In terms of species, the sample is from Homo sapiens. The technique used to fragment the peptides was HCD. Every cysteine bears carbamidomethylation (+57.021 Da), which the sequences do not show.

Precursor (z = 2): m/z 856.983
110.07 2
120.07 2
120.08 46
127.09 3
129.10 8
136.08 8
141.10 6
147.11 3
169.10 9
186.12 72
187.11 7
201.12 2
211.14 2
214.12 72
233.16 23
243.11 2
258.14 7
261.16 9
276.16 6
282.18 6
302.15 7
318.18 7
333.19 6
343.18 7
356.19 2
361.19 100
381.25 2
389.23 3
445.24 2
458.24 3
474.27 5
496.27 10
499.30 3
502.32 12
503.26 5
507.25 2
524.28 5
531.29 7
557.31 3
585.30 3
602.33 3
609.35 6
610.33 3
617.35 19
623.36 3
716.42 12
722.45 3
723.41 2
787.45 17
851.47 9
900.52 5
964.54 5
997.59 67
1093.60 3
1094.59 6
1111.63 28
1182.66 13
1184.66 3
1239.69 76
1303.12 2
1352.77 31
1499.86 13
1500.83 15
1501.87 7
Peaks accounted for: 147.11 y1+ +K | 276.16 y2+ +E | 502.32 y4+ +LL | 617.35 y5+ +D | 716.42 y6+ +V | 787.45 y7+ +A | 997.59 y9+ +PL | 499.30 y9++ | 1111.63 y10+ +N | 1182.66 y11+ +A | 1239.69 y12+ +G | 1352.77 y13+ +I | 1499.86 y14+ +F | 214.12 b2+ +NV | 361.19 b3+ +F | 474.27 b4+ +I | 531.29 b5+ +G | 602.33 b6+ +A | 129.10 y1-H2O+ | 258.14 y2-H2O+ | 1094.59 y10-NH3+ | 343.18 b3-H2O+ | 585.30 b6-NH3+ | 186.12 a2+ | 333.19 a3+ | 211.14 PL internal | 233.16 FI-CO internal | 243.11 GAN internal | 261.16 FI internal | 282.18 PLA internal | 318.18 FIG internal | 356.19 IGAN internal | 381.25 PLAV internal | 120.08 immonium F
Ranking:
1) NVFIGANPLAVDLLEK (0.99)
Modifications: none
Formula: C79H129N19O23
Calculated monoisotopic mass: 1711.9509 Da
Explained intensity: 83%
Backbone bonds with an ion: 12 of 15
Protein: Mitogen-activated protein kinase 14 (MAPK14, Q16539)
Position in protein: 272-287
Taxon: Homo sapiens
Measured neutral mass: 1711.951 Da
Residues the ladder does not order: N1-V2, P8-L9